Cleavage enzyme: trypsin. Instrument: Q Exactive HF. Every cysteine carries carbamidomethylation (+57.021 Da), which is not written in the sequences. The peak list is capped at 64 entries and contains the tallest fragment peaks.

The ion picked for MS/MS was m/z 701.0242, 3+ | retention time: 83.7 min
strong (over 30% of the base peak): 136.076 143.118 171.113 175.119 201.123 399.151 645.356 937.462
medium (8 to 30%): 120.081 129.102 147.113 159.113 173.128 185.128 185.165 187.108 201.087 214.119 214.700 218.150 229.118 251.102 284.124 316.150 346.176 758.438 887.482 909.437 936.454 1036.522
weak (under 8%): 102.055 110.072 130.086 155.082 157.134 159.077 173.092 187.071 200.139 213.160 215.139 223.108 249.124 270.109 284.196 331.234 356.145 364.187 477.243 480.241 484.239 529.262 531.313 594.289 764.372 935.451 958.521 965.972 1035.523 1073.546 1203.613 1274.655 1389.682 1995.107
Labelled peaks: 147.113 = y1 +K, 218.150 = y2 +A, 331.234 = y3 +L, 531.313 = y5 +AE, 645.356 = y6 +N, 758.438 = y7 +I, 887.482 = y8 +E, 958.521 = y9 +A, 1203.613 = y12 +TGS, 1274.655 = y13 +A, 1389.682 = y14 +D, 909.437 = y18^2, 965.972 = y19^2 +I, 171.113 = b2 +AV, 284.196 = b3 +I, 129.102 = y1-18, 130.086 = y1-17, 200.139 = y2-18, 201.123 = y2-17, 143.118 = a2, 102.055 = imm(E), 110.072 = imm(H), 120.081 = imm(F)
Putative peptide: AVISGFHDATGSAEINAELAK
Certainty: 0.99
Monoisotopic mass: 2100.0487 Da; Precursor error: +1.0 ppm; Intensity explained: 38%; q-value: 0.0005; Measured neutral mass: 2100.051 Da; Order taken from the database: A1-V2, S4-H7, T10-S12, A17-E18